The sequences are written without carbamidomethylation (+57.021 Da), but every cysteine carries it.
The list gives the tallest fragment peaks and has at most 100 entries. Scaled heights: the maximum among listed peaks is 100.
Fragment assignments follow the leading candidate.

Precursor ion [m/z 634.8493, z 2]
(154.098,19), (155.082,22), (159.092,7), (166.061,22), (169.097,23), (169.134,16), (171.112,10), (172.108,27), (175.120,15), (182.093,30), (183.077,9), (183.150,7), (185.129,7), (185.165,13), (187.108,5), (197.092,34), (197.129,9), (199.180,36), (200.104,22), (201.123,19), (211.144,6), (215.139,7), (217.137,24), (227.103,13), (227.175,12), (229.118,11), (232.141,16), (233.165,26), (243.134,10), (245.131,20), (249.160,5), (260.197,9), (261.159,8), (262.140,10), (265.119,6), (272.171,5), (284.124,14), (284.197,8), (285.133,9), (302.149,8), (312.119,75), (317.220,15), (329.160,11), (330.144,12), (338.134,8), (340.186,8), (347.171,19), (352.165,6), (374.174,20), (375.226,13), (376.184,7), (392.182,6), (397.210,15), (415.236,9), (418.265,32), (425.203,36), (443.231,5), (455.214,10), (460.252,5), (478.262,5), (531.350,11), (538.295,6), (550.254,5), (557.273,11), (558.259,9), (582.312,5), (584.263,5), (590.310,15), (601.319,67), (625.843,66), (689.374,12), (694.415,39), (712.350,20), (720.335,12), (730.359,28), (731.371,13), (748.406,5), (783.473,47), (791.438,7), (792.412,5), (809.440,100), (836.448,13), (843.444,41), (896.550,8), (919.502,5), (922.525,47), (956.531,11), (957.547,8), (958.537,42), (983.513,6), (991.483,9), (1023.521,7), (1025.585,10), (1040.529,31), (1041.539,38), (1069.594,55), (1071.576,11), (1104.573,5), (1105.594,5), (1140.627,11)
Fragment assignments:
260.197 → y2
317.220 → y3
418.265 → y4
531.350 → y5
694.415 → y6
809.440 → y7
922.525 → y8
1069.594 → y9
1140.627 → y10
200.104 → b2
347.171 → b3
460.252 → b4
792.412 → y7-17
182.093 → b2-18
183.077 → b2-17
329.160 → b3-18
330.144 → b3-17
443.231 → b4-17
557.273 → b5-18
558.259 → b5-17
720.335 → b6-18
991.483 → b9-18
1104.573 → b10-18
172.108 → a2
625.843 → p-18^2
376.184 → int FID
392.182 → int IDY
Peptide: QAFIDYLTGLK
Confidence in the match: very strong
Chemical formula: C60H93N13O17
Calculated monoisotopic mass: 1267.6812 Da
Precursor mass error: +2.2 ppm
Share of listed intensity explained: 34%
Protein: diguanylate cyclase (aq_689, O66912)
Location: 176-186
Protein's organism: Aquifex aeolicus
Further peaks fit a co-eluting peptide: LIGFFVGQVMR, charge 2, m/z 633.85; its peaks: y1 175.120, b2 227.175, b3 284.197, y5 590.310, y6 689.374, y7 836.448, y8 983.513, y9 1040.529

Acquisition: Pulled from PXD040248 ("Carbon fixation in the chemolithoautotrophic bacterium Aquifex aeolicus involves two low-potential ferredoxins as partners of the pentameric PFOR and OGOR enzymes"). This one is from Aquifex aeolicus. Sample conditions: strain: VF5; material: cells; medium: SME mineral medium with thiosulfate under H2/CO2; time: late exponential phase; extract: total protein extract (5% SDS), S-Trap digestion. Enzyme used for proteolysis: trypsin. The mass spectrometer used was Q Exactive, with HCD as the fragmentation method.